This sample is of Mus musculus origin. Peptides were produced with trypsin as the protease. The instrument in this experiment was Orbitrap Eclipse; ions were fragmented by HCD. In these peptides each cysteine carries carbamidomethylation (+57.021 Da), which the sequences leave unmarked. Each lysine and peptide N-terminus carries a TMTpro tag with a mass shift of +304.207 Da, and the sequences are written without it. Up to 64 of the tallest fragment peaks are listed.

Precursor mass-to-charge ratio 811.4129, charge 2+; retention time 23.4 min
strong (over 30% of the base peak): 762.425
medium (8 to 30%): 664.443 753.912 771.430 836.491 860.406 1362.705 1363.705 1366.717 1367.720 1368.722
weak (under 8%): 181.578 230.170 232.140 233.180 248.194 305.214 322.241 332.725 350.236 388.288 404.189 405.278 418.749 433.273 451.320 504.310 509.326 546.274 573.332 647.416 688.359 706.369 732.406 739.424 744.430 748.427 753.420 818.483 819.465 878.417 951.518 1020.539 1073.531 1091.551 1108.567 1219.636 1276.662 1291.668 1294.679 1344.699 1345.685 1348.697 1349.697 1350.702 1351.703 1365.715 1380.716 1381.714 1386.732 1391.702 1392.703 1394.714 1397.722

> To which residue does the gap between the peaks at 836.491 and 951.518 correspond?
Here the gap is 115.027, a match for aspartate (D) with its residue mass of 115.027.

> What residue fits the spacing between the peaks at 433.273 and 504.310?
The spacing of 71.037 matches alanine (A), whose residue mass is 71.037.

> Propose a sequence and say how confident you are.
QAS(ph)DGDGRK, probability 99%

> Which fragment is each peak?
451.320 [y1], 664.443 [y3], 836.491 [y5], 418.749 [y5++], 951.518 [y6], 433.273 [b1], 504.310 [b2], 647.416 [y3-NH3], 818.483 [y5-H2O], 819.465 [y5-NH3], 1020.539 [y7-H3PO4], 573.332 [b3-H3PO4], 688.359 [b4-H3PO4], 860.406 [b6-H3PO4], 1073.531 [b8-H3PO4], 405.278 [a1], 762.425 [p-H3PO4++], 305.214 [tag ion]

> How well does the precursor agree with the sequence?
The calculated m/z comes out at 811.4132, for an error of -0.3 ppm.